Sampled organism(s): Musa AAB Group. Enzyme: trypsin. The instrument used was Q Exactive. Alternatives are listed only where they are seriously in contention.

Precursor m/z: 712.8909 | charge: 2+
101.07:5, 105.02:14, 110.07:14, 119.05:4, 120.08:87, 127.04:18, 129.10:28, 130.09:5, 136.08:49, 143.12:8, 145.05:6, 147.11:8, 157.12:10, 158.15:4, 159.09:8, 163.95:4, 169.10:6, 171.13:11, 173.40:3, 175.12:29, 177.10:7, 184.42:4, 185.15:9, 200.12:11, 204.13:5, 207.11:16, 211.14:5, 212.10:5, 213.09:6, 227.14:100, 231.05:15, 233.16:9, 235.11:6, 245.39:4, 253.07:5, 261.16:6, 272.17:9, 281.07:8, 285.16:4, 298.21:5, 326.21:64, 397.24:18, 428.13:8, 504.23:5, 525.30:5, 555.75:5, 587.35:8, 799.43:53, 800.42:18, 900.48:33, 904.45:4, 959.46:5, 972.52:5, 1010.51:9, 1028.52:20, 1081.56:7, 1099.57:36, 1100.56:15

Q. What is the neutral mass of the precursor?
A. It is 1423.767 Da, since (m/z − 1.00728) × 2 gives that value.

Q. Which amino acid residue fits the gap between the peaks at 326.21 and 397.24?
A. The distance between the peaks is 71.03, which fits the residue mass of alanine (A), 71.04.

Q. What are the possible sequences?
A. (ac)-AIVAQTPDILGER (99%)

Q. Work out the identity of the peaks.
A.
- 101.07: imm. Q
- 175.12: y1
- 213.09: int(PD)
- 227.14: b2
- 298.21: a3
- 326.21: b3
- 397.24: b4
- 525.30: b5
- 587.35: y5
- 799.43: y7
- 900.48: y8
- 1010.51: y9-H2O
- 1028.52: y9
- 1081.56: y10-H2O
- 1099.57: y10

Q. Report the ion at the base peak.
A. m/z 227.14 is identified as b2, representing the first 2 residues (AI), charge 1+.

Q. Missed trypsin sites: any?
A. The peptide contains none.